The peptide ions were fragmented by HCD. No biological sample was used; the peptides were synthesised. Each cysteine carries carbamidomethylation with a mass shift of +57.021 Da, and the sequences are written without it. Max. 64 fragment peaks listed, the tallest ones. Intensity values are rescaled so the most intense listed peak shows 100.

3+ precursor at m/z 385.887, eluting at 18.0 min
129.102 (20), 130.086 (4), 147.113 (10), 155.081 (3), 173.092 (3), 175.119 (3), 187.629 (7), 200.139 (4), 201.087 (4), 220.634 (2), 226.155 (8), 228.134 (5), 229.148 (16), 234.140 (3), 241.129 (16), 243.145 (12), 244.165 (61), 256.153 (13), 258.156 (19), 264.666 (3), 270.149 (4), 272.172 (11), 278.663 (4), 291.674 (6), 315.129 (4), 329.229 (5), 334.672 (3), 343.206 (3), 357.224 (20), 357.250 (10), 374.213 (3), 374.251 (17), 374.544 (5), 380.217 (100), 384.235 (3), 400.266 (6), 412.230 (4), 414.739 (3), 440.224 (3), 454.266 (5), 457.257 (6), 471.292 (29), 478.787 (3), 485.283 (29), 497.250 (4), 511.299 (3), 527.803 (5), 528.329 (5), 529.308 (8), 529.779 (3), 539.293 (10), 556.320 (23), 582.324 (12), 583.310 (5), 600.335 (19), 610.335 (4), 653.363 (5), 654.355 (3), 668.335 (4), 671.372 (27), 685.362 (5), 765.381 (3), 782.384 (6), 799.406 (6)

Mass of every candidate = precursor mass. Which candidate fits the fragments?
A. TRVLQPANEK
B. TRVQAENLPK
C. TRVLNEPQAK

Choice B (TRVQAENLPK).

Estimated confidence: secure
Fragment assignments: 244.165 (y2); 471.292 (y4); 485.283 (b4); 671.372 (y6); 556.320 (b5); 129.102 (y1-H2O); 357.224 (b3); 600.335 (y5); 258.156 (b2); 241.129 (b2-NH3); 243.145 (b4++); 582.324 (y5-H2O); 539.293 (b5-NH3); 147.113 (y1); 357.250 (y3); 226.155 (y2-H2O); 799.406 (b7); 782.384 (b7-NH3); 653.363 (y6-H2O); 685.362 (b6); 329.229 (a3); 527.803 (y9++); 454.266 (y4-NH3); 583.310 (y5-NH3); 528.329 (a5); 228.134 (int VQ); 278.663 (b5++); 668.335 (b6-NH3); 201.087 (int AE); 270.149 (b5-NH3++); 315.129 (int AEN); 200.139 (int VQ-CO); 130.086 (y1-NH3); 384.235 (int RVQ); 334.672 (b6-NH3++); 234.140 (b4-H2O++); 173.092 (int AE-CO)